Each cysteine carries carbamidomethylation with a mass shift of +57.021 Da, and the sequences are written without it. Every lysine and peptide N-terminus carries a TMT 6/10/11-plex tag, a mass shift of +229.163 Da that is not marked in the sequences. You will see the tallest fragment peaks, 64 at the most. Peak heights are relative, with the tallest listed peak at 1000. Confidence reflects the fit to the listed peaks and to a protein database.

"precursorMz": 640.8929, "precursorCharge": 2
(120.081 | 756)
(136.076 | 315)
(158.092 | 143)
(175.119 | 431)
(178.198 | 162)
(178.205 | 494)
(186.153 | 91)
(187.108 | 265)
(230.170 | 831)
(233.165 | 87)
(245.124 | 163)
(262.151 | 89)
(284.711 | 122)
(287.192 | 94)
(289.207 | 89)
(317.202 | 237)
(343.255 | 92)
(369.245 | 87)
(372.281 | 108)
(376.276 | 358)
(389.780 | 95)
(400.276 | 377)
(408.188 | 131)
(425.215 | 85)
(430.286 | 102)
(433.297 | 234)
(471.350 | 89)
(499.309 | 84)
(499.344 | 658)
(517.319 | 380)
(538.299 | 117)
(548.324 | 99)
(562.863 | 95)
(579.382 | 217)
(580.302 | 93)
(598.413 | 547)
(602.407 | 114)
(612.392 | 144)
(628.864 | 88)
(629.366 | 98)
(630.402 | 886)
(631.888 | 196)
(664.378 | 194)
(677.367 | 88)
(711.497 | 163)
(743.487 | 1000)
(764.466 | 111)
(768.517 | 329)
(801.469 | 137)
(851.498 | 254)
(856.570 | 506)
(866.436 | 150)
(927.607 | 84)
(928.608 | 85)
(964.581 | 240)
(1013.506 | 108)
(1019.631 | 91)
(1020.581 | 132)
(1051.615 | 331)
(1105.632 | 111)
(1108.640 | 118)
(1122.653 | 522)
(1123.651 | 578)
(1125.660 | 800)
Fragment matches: 175.119 (y1+ +R) | 262.151 (y2+ +S) | 425.215 (y3+ +Y) | 538.299 (y4+ +L) | 764.466 (y6+ +LI) | 851.498 (y7+ +S) | 964.581 (y8+ +L) | 317.202 (b1+ +S) | 430.286 (b2+ +L) | 517.319 (b3+ +S) | 630.402 (b4+ +L) | 743.487 (b5+ +I) | 856.570 (b6+ +L) | 1019.631 (b7+ +Y) | 158.092 (y1-NH3+) | 245.124 (y2-NH3+) | 408.188 (y3-NH3+) | 499.309 (b3-H2O+) | 612.392 (b4-H2O+) | 289.207 (a1+) | 602.407 (a4+) | 631.888 (p-H2O++) | 136.076 (imm(Y)) | 230.170 (whole tag)
Proposed peptides:
1) SLSLILYSR	99%
Modified residues: only the fixed ones
Molecular formula: C56[13C]4H102N13[15N]O16
Calculated mass: 1279.7703 Da
Backbone bonds with an ion: 8 of 8
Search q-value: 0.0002
Protein match: Vitamin D-binding protein (Gc, P21614)
Location: 42-50
Precursor neutral mass: 1279.771 Da

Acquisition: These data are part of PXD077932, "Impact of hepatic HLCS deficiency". Sample: Mus musculus. Recorded for this sample: run type: fraction series; material: liver; genotype: Hlcs floxed; time: 24 h fasted; tmt mix: eGFP-injected control and iCre-injected Hlcs liver knockout; fraction: 12. Proteolytic enzyme: trypsin. The measurements used Orbitrap Fusion Lumos as the mass spectrometer and HCD for fragmentation.